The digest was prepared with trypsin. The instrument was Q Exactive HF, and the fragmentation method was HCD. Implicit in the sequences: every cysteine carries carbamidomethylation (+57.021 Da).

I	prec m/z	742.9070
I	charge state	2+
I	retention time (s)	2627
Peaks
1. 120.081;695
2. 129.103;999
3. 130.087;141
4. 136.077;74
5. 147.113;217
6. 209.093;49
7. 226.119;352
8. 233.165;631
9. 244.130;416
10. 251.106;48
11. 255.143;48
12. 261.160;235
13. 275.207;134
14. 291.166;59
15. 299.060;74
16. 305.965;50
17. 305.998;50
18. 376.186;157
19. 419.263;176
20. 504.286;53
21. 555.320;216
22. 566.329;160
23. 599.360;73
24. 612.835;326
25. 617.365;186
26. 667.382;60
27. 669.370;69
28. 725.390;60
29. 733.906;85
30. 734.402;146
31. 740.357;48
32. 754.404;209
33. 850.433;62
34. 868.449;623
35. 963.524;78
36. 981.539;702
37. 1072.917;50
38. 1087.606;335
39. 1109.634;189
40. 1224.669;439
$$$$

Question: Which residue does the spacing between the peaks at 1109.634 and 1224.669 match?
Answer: Measured gap 115.035 versus residue mass 115.027: a match to aspartate (D).

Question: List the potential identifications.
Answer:
- FLDKLNSTFGSKK - very strong, 99%

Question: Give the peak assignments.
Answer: imm. F 120.081; y1-H2O 129.103; y1-NH3 130.087; y1 147.113; a2 233.165; internal DK 244.130; b2 261.160; y2 275.207; b3 376.186; y4 419.263; b4 504.286; y10(2+) 555.320; y5 566.329; b5-H2O 599.360; y11(2+) 612.835; b5 617.365; y6 667.382; y12(2+) 669.370; p-H2O(2+) 733.906; p-NH3(2+) 734.402; y7 754.404; y8-H2O 850.433; y8 868.449; y9-H2O 963.524; y9 981.539; y10 1109.634; y11 1224.669

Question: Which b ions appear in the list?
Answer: b2, b3, b4 and b5.

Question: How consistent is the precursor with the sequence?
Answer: Using the theoretical m/z of 742.9090, one obtains an error of -2.7 ppm.